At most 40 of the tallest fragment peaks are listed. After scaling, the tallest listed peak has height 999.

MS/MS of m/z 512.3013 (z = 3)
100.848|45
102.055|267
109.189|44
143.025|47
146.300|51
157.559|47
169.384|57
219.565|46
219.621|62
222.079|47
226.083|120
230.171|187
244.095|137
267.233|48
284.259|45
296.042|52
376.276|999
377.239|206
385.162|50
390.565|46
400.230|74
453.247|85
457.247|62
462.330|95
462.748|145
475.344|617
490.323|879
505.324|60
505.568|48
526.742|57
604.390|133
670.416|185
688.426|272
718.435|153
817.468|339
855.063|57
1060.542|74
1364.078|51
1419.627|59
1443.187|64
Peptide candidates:
* [TMT6plex]-FLPTENEVK[TMT6plex] 0.99
Error: +0.8 ppm
Share of listed intensity explained: 76%
Backbone bonds with an ion: 7 of 8
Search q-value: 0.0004
Protein's organism: Mus musculus
Observed mass: 1533.882 Da
Ions assigned:
| m/z | ion |
|---|---|
| 102.055 | imm E |
| 226.083 | EN-H2O internal |
| 230.171 | tag ion |
| 244.095 | EN internal |
| 376.276 | y1 |
| 377.239 | b1 |
| 462.330 | a2 |
| 475.344 | y2 |
| 490.323 | b2 |
| 604.390 | y3 |
| 670.416 | b4-H2O |
| 688.426 | b4 |
| 718.435 | y4 |
| 817.468 | b5 |
| 1060.542 | b7 |

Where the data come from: organism=Mus musculus. Experimental condition: material: brain myelin; mixed conditions: wild type and FA2H knockout at 6, 13 and 17 months. Cleavage enzyme: trypsin. The mass spectrometer used for acquisition was LTQ Orbitrap Velos. Note that fragments of known charge are reported as if singly charged.